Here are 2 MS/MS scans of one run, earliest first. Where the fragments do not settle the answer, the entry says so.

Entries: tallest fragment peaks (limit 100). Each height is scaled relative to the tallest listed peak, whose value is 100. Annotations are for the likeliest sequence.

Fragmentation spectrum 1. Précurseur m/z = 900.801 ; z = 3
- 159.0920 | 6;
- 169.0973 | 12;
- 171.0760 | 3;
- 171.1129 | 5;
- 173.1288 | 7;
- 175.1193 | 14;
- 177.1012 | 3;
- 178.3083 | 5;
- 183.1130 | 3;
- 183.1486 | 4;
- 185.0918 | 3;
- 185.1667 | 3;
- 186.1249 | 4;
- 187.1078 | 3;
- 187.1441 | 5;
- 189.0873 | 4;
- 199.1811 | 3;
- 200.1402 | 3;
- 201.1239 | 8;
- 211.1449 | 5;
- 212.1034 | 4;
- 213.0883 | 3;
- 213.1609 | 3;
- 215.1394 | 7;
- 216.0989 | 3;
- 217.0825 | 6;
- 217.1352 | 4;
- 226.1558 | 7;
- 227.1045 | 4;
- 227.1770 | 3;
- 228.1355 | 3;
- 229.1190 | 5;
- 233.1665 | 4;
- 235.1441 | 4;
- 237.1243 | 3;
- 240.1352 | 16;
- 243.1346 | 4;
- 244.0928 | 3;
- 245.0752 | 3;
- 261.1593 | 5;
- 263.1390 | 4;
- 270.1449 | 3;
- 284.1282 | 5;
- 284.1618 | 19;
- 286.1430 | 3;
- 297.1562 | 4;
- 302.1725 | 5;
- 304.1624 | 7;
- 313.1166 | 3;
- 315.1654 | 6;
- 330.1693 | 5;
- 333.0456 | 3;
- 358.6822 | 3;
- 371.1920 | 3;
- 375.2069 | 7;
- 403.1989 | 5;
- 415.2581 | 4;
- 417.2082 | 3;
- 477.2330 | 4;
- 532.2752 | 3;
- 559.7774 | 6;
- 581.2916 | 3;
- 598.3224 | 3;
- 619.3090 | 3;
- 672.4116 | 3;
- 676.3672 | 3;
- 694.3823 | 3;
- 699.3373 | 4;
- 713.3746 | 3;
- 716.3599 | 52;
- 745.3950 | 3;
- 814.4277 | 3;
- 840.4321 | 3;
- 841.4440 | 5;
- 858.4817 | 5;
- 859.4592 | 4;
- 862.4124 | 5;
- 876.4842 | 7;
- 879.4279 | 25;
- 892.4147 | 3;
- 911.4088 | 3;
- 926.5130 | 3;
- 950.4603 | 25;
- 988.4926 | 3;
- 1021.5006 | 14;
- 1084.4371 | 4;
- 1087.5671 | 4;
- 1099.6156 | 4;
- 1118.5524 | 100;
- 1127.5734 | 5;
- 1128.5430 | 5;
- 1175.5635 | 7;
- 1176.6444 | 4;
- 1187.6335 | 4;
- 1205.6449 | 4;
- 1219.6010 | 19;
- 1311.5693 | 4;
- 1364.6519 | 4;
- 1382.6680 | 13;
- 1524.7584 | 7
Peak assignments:
171.0760 → b2-H2O
175.1193 → y1
189.0873 → b2
270.1449 → internal TPA
284.1618 → b3-H2O
297.1562 → internal LNS-H2O
302.1725 → b3
304.1624 → y2
315.1654 → internal LNS
330.1693 → internal LTD
415.2581 → b4
477.2330 → internal FLTD
559.7774 → y10++
598.3224 → b6-H2O
858.4817 → b8-H2O
859.4592 → b8-NH3
876.4842 → b8
950.4603 → y8
1021.5006 → y9
1118.5524 → y10
1187.6335 → b11-H2O
1205.6449 → b11
1219.6010 → y11
1364.6519 → y12-H2O
1382.6680 → y12
Sequence: STLLNSLFLTDIYTPASYPGVE(me)ER - low, 50%; else something unlisted - low, 50%

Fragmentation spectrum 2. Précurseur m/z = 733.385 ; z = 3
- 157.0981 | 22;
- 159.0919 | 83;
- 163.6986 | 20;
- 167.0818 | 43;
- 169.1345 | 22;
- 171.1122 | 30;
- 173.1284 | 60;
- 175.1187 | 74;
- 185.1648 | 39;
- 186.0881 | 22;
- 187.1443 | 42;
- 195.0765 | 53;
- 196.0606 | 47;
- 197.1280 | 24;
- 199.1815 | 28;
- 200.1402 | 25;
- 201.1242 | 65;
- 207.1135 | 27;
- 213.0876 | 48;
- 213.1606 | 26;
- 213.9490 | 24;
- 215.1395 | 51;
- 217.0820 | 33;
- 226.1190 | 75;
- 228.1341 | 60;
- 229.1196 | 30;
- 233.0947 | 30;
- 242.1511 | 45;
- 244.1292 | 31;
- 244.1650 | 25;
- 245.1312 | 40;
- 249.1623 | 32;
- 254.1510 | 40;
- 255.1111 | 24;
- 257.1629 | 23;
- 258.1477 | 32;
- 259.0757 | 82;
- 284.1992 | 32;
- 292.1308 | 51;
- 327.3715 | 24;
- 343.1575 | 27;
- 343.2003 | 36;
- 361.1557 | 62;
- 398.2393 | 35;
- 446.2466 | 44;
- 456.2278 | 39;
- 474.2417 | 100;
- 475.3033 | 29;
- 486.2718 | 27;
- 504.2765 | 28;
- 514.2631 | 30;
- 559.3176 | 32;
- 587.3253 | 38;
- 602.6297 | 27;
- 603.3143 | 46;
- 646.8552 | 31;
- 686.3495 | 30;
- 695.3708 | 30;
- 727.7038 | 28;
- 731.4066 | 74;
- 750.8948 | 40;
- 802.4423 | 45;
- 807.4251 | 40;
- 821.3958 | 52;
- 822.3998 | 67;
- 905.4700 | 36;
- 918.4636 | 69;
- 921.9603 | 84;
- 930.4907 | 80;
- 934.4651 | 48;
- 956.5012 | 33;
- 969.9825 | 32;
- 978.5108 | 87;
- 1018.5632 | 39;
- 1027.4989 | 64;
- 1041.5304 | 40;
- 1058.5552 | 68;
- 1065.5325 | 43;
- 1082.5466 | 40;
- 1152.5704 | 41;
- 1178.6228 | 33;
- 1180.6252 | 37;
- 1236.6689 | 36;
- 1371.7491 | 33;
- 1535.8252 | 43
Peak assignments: no ion series assigned
Sequence: not identified

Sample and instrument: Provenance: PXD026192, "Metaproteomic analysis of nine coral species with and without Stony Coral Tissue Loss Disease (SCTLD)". Metaproteomic survey of the coral holobiont in nine reef-building coral species sampled as apparently healthy colonies or colonies with Stony Coral Tissue Loss Disease (SCTLD), to find molecular traits of disease progression shared across species. The runs here cover six species. The sample: organism: Pseudodiploria strigosa; material: coral nubbin (tissue with skeleton). The protease here was trypsin. Instrument of acquisition: Orbitrap Fusion Lumos.